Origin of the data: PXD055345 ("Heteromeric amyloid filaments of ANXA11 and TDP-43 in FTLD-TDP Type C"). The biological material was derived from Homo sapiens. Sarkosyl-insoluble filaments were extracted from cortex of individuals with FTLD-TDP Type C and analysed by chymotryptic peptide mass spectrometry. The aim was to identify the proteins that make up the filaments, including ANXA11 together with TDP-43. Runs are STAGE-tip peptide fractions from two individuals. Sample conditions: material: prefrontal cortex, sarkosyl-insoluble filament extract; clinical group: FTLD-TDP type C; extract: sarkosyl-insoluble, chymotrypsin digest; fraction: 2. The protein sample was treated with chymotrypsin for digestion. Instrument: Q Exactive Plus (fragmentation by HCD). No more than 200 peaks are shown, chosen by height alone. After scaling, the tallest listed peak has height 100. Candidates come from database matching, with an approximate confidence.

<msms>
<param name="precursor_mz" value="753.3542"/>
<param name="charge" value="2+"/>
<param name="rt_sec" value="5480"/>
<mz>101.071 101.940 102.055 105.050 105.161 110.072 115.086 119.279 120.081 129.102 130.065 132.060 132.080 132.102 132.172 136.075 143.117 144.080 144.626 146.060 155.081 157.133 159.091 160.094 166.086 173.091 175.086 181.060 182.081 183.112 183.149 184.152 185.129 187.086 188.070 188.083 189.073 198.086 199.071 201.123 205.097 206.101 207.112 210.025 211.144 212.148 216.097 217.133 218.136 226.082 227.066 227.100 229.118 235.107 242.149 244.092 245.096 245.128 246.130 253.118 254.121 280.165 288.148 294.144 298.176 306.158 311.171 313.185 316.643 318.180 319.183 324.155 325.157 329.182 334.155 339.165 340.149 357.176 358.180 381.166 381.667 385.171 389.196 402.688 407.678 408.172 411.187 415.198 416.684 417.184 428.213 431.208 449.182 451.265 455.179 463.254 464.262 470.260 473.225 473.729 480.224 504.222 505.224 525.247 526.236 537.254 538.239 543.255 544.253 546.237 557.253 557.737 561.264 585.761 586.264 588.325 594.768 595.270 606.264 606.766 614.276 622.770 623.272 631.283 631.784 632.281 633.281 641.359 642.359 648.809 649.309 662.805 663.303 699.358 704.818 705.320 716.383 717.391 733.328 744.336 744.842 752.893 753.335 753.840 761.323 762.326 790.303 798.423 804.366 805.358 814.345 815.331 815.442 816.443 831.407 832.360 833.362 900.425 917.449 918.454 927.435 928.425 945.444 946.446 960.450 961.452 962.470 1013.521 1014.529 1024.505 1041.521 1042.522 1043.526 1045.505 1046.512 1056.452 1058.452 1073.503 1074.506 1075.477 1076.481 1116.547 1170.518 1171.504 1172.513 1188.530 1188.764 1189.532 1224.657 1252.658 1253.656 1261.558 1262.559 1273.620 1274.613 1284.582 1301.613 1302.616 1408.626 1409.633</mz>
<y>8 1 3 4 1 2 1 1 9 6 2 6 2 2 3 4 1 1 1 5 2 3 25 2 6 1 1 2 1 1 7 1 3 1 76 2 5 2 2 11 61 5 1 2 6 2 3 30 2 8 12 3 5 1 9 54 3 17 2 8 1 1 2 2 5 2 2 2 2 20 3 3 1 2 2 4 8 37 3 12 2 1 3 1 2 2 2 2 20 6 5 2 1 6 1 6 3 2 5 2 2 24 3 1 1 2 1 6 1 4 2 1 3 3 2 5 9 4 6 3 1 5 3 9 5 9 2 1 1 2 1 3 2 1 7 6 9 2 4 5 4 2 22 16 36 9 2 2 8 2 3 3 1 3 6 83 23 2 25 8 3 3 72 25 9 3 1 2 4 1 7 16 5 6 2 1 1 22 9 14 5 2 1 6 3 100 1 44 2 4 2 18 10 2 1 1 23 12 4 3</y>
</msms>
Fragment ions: 205.097 y1; 318.180 y2; 561.264 y4; 288.148 b2; 389.196 b3; 504.222 b4; 761.323 b6; 381.166 b6^2+; 832.360 b7; 416.684 b7^2+; 945.444 b8; 473.225 b8^2+; 1073.503 b9; 537.254 b9^2+; 1188.530 b10; 594.768 b10^2+; 1301.613 b11; 187.086 y1-18; 415.198 y3-18; 543.255 y4-18; 614.276 b5-18; 814.345 b7-18; 815.331 b7-17; 407.678 b7-18^2+; 408.172 b7-17^2+; 927.435 b8-18; 928.425 b8-17; 1170.518 b10-18; 1171.504 b10-17; 585.761 b10-18^2+; 1284.582 b11-17; 733.328 a6; 804.366 a7; 917.449 a8; 1045.505 a9; 1273.620 a11; 157.133 internal AI-28; 185.129 internal AI; 201.123 internal DL-28; 216.097 internal DQ-28; 229.118 internal DL; 242.149 internal IQ; 244.092 internal DQ; 313.185 internal AIQ; 357.176 internal IQD; 428.213 internal AIQD; 470.260 internal IQDL; 101.071 Imm-Q; 102.055 Imm-E; 159.091 Imm-W; 160.094 Imm-W isotope; 206.101 y1 isotope; 245.096 internal DQ isotope; 319.183 y2 isotope; 358.180 internal IQD isotope; 381.667 b6^2+ isotope; 417.184 b7^2+ isotope; 473.729 b8^2+ isotope; 505.224 b4 isotope; 586.264 b10-18^2+ isotope; 595.270 b10^2+ isotope; 762.326 b6 isotope; 833.362 b7 isotope; 918.454 a8 isotope; 946.446 b8 isotope; 1046.512 a9 isotope; 1074.506 b9 isotope; 1172.513 b10-17 isotope; 1189.532 b10 isotope; 1274.613 a11 isotope; 1302.616 b11 isotope
Top candidate: RMTDQEAIQDLW
How sure: 99%
Modifications: none | Error: -2.8 ppm | Share of listed intensity explained: 61% | Bond coverage: 9 of 11 | Source protein: Nucleophosmin (NPM1, P06748) | Protein's organism: Homo sapiens | Order not shown by the fragments: R1-M2, Q5-E6